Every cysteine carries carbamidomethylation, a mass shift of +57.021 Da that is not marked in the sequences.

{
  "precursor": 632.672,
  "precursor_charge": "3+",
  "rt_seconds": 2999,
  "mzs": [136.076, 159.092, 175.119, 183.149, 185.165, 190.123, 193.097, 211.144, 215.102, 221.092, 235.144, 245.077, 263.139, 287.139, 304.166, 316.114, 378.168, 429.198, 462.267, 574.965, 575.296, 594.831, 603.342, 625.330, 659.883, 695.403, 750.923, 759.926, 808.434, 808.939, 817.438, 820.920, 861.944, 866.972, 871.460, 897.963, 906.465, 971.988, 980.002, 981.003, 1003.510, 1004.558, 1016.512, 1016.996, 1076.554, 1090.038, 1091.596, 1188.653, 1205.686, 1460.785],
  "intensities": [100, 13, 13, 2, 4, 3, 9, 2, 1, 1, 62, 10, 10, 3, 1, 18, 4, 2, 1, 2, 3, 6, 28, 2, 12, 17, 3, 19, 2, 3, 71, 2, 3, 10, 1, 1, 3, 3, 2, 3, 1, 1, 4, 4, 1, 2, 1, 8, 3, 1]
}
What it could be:
- YVDEALPSYARPLFVR - 0.90
Modifications: none
Elemental formula: C89H134N22O24
Theoretical neutral mass: 1894.9941 Da
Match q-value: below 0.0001
Protein: Very-long-chain acyl-CoA synthetase (CCNA_02384, A0A0H3CAI6)
Position in protein: 522-537
Measured neutral mass: 1894.994 Da
Order taken from the database: P7-V15
Assignments:
136.076: Imm-Y
175.119: y1
183.149: internal-LP-CO
211.144: internal-LP
215.102: internal-VD
235.144: a2
245.077: internal-DE
263.139: b2
316.114: internal-DEA
378.168: b3
429.198: internal-DEAL
575.296: internal-PSYAR
594.831: y10-NH3^2
603.342: y10^2
659.883: y11^2
695.403: y12^2
750.923: y13-H2O^2
759.926: y13^2
808.434: y14-H2O^2
808.939: y14-H2O^2 M+1
817.438: y14^2
866.972: y15^2
1004.558: y8-NH3
1091.596: y9-NH3
1188.653: y10-NH3
1205.686: y10

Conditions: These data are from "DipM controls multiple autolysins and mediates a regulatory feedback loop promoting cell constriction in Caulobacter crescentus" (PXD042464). Derived from Caulobacter vibrioides. Recorded for this sample: strain: NA1000 derivative; material: cells; extract: anti-FLAG co-immunoprecipitation after formaldehyde crosslinking. For digestion, trypsin was used. Note that the data were acquired on Q Exactive Plus with HCD fragmentation.